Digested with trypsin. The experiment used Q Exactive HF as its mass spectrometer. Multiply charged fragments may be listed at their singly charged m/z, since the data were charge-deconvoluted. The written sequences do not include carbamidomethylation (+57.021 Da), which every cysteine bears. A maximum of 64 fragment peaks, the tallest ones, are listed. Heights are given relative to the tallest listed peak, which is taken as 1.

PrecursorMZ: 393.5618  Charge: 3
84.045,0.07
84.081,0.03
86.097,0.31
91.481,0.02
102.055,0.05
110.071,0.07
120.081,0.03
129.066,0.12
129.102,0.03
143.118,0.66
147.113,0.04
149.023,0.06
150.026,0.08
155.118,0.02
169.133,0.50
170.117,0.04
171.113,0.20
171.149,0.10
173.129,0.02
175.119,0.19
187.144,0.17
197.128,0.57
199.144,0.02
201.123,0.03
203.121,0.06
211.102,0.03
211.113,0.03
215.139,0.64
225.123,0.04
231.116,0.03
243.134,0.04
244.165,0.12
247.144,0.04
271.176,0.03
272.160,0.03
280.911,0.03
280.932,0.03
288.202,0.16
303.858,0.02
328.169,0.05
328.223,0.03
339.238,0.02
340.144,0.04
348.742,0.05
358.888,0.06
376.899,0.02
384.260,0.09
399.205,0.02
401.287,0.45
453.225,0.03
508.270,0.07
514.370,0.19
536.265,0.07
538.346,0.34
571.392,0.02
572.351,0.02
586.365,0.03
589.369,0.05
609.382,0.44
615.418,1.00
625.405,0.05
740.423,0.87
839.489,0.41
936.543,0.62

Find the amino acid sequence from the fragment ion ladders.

The precursor ion at m/z 393.5618 carries charge 3+, so its neutral mass is 1177.664 Da.

y series, read from the C-terminus, beginning at water plus a proton (19.018):
y1 175.119: +156.101 = R
y2 288.202: +113.083 = L/I
y3 401.287: +113.085 = L/I
y4 538.346: +137.059 = H
y5 609.382: +71.036 = A
y6 740.423: +131.041 = M
y7 839.489: +99.066 = V
y8 936.543: +97.054 = P
From the last y ion up to MH+: 242.13 = a gap that fits E + L/I, or K + N (order open)

Reading, N- to C-terminus: [gap 242.13]PVMAHLLR (unresolved stretches are given as masses). Each L may be isoleucine.

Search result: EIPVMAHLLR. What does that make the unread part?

242.13 = EI (calculated 242.127)
Whole peptide: calculated 1177.664 Da, measured 1177.664.

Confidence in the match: almost certain
Marked peaks:
84.045  E-H2O immonium
86.097  L/I immonium
102.055  a1
110.071  H immonium
169.133  PV-CO internal
175.119  y1
197.128  PV internal
203.121  VM-CO internal
215.139  a2
225.123  b2-H2O
231.116  VM internal
243.134  b2
271.176  y2-NH3
288.202  y2
328.169  PVM internal
340.144  MAH internal
384.260  y3-NH3
399.205  PVMA internal
401.287  y3
453.225  MAHL internal
536.265  PVMAH internal
538.346  y4
609.382  y5
740.423  y6
839.489  y7
936.543  y8